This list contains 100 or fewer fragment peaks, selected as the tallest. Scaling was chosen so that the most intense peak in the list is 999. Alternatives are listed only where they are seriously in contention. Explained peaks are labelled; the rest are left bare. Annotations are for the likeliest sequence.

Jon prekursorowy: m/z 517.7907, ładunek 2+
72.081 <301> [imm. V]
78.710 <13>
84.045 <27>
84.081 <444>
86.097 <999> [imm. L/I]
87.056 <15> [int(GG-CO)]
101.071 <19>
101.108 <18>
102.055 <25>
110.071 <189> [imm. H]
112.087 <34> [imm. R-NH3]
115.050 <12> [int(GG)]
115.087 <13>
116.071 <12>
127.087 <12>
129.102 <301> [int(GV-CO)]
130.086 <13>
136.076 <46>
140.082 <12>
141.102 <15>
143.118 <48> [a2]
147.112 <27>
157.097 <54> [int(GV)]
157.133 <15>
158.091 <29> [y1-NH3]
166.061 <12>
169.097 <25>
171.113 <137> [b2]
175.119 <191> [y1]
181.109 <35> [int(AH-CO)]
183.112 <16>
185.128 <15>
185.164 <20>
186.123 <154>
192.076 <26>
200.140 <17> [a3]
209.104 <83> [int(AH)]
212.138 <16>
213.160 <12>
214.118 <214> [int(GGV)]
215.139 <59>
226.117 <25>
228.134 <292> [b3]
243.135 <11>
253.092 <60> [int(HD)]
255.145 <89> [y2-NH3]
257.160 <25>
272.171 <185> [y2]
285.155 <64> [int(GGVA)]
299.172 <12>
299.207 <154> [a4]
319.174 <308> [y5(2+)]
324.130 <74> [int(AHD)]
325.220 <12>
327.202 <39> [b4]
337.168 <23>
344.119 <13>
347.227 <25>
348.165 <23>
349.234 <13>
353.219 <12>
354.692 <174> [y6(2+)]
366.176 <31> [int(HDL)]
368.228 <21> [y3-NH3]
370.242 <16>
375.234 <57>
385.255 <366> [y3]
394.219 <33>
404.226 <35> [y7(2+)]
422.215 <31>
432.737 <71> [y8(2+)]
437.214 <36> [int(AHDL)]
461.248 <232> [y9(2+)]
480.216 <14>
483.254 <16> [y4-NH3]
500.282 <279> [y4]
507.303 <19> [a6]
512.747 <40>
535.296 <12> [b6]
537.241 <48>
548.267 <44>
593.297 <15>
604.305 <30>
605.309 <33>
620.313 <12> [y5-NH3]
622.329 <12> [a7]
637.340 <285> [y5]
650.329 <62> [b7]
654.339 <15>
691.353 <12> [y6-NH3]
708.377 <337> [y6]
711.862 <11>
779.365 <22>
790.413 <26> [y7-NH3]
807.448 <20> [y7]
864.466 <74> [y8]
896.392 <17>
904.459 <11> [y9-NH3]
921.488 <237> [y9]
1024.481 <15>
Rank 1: IGGVAHDLPR
Reliability: confident, 99%
Lower-ranked matches: none found
PTMs: none; Chemical formula: C45H75N15O13; Calculated mass: 1033.5669 Da; Share of listed intensity explained: 79%; Bond coverage: 9 of 9; Observed mass: 1033.567 Da; Order not fixed by the main ion series: none

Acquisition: The protease here was trypsin. The experiment used HCD for fragmentation.